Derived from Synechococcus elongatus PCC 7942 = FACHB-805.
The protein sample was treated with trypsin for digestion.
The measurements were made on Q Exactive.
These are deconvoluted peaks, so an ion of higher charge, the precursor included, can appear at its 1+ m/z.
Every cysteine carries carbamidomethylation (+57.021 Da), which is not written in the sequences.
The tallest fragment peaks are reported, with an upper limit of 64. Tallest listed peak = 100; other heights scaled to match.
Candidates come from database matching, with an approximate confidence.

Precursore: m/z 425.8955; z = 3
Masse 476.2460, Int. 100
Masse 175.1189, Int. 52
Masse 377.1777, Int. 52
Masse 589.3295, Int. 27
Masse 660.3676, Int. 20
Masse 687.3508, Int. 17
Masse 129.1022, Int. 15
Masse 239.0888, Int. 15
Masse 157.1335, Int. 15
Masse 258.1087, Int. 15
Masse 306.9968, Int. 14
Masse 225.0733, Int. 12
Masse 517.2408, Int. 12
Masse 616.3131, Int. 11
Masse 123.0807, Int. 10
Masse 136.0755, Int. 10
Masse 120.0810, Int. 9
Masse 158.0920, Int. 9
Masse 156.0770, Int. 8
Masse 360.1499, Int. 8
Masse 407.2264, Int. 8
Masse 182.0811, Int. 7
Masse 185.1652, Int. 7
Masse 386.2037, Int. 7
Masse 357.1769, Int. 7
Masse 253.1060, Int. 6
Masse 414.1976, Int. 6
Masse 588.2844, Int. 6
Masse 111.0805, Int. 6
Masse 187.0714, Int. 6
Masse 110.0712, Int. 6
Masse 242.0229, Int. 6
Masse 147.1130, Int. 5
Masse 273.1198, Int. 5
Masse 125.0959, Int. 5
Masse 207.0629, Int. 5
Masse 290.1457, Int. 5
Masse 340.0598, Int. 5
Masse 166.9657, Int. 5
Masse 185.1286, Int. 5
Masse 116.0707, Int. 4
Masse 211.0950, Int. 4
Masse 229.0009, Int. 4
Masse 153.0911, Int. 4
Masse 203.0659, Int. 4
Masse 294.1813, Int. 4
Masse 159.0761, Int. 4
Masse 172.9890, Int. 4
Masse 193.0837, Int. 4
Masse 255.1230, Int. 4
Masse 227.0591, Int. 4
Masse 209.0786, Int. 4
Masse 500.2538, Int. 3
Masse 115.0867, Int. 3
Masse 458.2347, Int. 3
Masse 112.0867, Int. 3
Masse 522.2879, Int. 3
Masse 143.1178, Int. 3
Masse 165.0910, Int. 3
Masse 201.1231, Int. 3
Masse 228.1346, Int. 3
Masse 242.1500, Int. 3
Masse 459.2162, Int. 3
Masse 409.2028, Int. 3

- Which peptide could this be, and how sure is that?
  MKDAAVAIVSDR
ID confidence: 98%

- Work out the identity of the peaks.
  175.1189 (y1+) | 290.1457 (y2+) | 377.1777 (y3+) | 476.2460 (y4+) | 589.3295 (y5+) | 660.3676 (y6+) | 517.2408 (b5+) | 616.3131 (b6+) | 687.3508 (b7+) | 158.0920 (y1-NH3+) | 273.1198 (y2-NH3+) | 360.1499 (y3-NH3+) | 458.2347 (y4-H2O+) | 459.2162 (y4-NH3+) | 407.2264 (y8-NH3++) | 500.2538 (y10-NH3++) | 157.1335 (AI-CO internal) | 159.0761 (DA-CO internal) | 185.1286 (AI internal) | 187.0714 (DA internal) | 203.0659 (SD internal) | 242.1500 (AAV internal) | 258.1087 (DAA internal) | 357.1769 (DAAV internal) | 386.2037 (KDAA internal) | 112.0867 (immonium R-NH3)